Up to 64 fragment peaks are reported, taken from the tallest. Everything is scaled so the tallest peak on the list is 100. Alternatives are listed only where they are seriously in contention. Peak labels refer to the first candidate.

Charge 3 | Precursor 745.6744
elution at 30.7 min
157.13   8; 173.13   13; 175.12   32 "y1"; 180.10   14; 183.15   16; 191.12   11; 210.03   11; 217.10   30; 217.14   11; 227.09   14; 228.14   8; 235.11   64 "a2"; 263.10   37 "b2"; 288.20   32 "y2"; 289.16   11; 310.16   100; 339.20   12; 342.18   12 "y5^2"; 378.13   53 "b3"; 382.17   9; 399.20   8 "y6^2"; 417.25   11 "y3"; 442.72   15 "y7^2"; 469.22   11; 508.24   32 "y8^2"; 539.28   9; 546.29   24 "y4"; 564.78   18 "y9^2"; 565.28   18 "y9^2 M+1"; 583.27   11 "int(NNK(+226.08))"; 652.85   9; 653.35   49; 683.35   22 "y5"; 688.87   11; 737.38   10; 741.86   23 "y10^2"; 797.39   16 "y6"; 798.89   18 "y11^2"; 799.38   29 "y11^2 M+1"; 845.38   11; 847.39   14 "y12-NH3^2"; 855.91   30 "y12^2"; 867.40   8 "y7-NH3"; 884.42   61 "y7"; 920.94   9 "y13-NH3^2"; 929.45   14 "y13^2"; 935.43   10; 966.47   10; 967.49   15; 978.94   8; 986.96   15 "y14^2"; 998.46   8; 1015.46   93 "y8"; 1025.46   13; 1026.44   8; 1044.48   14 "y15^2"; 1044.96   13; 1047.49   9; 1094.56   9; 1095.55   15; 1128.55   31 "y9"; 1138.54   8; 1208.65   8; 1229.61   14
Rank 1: FDDFNNK(+226.08)IMSNHEELR, 90%
PTMs: biotinylation on K7
Molecular formula: C96H143N27O31S2
Theoretical neutral mass: 2233.9885 Da
Share of listed intensity explained: 59%
Observed mass: 2234.001 Da
Stretches of unproven order: none

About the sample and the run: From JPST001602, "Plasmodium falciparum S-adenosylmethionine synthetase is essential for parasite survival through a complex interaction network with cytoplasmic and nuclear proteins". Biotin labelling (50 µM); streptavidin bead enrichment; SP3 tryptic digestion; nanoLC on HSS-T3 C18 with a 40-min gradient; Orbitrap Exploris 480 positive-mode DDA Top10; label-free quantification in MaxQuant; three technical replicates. Recorded for this sample: organism: Plasmodium falciparum; strain: NF54; extract: streptavidin pull-down of biotinylated proteins; method: nanoLC-MS/MS Orbitrap Exploris 480 DDA positive mode. Peptides were generated by digestion with trypsin. Note that fragmentation was by HCD.